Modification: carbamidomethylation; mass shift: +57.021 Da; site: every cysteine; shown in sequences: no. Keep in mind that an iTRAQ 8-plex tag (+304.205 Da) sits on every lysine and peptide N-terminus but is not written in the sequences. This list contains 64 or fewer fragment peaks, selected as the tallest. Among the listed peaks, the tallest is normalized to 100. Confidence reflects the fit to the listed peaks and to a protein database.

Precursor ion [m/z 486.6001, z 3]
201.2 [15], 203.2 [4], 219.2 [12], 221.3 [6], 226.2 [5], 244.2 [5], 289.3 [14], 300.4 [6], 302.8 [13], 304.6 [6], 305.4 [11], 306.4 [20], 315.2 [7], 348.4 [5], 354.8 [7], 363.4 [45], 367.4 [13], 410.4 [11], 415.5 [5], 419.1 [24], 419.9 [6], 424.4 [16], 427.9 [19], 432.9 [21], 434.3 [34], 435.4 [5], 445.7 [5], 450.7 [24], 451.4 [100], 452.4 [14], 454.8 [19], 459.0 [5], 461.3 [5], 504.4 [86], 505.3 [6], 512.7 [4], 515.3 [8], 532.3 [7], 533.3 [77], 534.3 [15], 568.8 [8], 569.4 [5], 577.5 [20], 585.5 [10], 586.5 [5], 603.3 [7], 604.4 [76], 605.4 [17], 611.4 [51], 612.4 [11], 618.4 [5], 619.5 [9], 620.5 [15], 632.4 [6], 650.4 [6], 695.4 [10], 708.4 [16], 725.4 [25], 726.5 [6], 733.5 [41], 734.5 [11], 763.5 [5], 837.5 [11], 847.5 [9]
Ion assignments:
* 451.4 = y1
* 226.2 = y1++
* 611.4 = y2
* 306.4 = y2++
* 725.4 = y3
* 363.4 = y3++
* 427.9 = y4++
* 512.7 = y6++
* 434.3 = b1
* 533.3 = b2
* 604.4 = b3
* 733.5 = b4
* 367.4 = b4++
* 847.5 = b5
* 424.4 = b5++
* 504.4 = b6++
* 708.4 = y3-NH3
* 837.5 = y4-NH3
* 515.3 = b2-H2O
* 435.4 = b1 13C
* 452.4 = y1 13C
* 534.3 = b2 13C
* 605.4 = b3 13C
* 612.4 = y2 13C
* 726.5 = y3 13C
* 734.5 = b4 13C
Possible sequences: {"EVAENCK": "99%"}
PTMs: only the fixed ones
Calculated mass: 1456.7805 Da
Matched intensity: 67%
Source protein: Isocitrate dehydrogenase [NAD] subunit alpha, mitochondrial (Idh3a, Q99NA5)
Residues: 217-223

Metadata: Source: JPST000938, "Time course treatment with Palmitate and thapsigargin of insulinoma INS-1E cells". This one is from Rattus rattus. Sample details: material: INS-1E insulinoma cells; strain: INS-1E. Proteolytic enzyme: trypsin. Spectra from LTQ Orbitrap Velos, fragmentation method CID. Expect fragment mass errors of up to 0.5 m/z.